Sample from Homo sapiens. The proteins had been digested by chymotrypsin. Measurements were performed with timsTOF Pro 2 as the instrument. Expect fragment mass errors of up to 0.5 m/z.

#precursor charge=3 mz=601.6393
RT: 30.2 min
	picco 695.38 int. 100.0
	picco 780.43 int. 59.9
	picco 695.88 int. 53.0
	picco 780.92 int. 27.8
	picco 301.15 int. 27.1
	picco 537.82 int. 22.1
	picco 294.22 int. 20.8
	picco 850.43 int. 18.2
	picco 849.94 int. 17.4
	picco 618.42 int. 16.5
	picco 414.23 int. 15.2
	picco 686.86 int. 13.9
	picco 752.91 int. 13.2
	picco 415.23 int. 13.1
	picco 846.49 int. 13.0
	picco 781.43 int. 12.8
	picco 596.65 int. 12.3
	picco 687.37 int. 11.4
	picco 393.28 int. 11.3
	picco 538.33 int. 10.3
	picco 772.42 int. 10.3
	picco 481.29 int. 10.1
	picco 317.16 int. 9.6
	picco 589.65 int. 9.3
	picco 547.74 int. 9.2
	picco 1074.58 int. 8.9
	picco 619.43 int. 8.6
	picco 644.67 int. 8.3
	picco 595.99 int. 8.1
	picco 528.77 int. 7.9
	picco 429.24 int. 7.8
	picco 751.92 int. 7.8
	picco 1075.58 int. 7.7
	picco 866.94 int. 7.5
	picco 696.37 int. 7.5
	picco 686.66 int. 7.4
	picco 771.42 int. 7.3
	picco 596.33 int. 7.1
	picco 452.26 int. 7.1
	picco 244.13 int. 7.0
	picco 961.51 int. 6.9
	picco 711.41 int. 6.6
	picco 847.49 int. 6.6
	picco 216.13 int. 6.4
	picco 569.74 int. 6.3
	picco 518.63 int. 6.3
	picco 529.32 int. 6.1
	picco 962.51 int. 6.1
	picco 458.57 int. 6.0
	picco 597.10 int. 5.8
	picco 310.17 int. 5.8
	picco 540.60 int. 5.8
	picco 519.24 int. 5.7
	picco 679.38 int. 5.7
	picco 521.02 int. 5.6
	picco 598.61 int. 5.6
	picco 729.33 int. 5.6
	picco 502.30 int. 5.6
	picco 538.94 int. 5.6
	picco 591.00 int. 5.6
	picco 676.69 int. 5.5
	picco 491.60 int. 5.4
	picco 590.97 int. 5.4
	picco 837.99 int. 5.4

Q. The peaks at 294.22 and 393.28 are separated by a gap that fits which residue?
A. It works out to 99.06, which fits valine (V) (residue mass 99.07).

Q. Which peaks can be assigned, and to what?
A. 216.13 -> a2 | 244.13 -> b2 | 294.22 -> y2 | 301.15 -> b3 | 393.28 -> y3 | 414.23 -> b4 | 481.29 -> y8^2 | 537.82 -> y9^2 | 595.99 -> p-H2O^3 | 618.42 -> y5 | 619.43 -> y5 M+1 | 695.38 -> y11^2 | 711.41 -> b6-H2O | 729.33 -> b6 | 751.92 -> y12^2 | 780.43 -> y13^2 | 846.49 -> y7 | 847.49 -> y7 M+1 | 961.51 -> y8 | 1074.58 -> y9 | 1075.58 -> y9 M+1

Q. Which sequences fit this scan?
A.
  NEGLWEIDNNPKVKF	0.99

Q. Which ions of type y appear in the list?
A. y2, y3, y5, y7, y8, y9, y11, y12 and y13.